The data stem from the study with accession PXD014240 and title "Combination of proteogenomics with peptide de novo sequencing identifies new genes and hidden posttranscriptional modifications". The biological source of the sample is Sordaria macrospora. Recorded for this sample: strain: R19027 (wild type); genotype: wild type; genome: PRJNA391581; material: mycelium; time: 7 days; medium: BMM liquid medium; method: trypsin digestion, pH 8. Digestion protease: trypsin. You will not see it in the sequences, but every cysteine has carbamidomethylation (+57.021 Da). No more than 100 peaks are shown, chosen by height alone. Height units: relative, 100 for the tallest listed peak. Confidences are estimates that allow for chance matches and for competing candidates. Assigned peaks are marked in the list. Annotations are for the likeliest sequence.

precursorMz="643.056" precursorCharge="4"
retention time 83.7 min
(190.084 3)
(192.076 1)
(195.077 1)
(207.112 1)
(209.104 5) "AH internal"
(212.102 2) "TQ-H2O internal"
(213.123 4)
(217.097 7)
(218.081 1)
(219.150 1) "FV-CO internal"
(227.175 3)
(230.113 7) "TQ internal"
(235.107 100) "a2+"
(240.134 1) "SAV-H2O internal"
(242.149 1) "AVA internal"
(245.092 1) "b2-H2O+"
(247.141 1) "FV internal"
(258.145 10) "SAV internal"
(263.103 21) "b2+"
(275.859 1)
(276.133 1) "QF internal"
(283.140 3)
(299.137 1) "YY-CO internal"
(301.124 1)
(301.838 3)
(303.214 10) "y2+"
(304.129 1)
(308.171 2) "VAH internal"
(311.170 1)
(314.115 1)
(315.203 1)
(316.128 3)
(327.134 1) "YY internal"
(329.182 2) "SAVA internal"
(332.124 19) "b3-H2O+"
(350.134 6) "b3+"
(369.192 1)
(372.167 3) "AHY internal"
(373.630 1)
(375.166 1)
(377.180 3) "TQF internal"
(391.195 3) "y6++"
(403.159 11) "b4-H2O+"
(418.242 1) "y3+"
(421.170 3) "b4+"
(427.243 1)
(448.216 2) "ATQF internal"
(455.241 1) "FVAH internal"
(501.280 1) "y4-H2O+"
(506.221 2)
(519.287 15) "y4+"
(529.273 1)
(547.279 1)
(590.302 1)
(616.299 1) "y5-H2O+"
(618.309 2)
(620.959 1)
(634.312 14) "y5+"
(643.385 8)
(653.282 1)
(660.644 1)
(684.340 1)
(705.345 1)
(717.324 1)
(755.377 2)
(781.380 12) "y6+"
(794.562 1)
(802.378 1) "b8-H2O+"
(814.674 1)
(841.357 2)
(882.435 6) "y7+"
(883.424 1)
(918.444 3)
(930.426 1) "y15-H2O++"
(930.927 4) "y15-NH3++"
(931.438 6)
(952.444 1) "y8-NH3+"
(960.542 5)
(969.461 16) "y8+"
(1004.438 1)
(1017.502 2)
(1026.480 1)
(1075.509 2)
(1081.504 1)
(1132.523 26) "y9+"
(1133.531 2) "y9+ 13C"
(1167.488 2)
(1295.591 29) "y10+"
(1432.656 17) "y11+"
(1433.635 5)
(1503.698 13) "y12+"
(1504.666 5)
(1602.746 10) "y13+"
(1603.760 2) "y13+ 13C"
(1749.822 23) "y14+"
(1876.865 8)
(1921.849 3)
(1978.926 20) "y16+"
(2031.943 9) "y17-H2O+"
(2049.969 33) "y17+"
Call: DFSAVATQFVAHYYSTFDTDRK
ID confidence: 99%
Could also be: nothing close
Monoisotopic mass: 2568.1921 Da
Backbone bonds with an ion: 18 of 21
Protein match: Nuclear transport factor 2 (SMACR_03394, A0A8S8ZU32)
Protein's organism: Sordaria macrospora
Precursor neutral mass: 2568.195 Da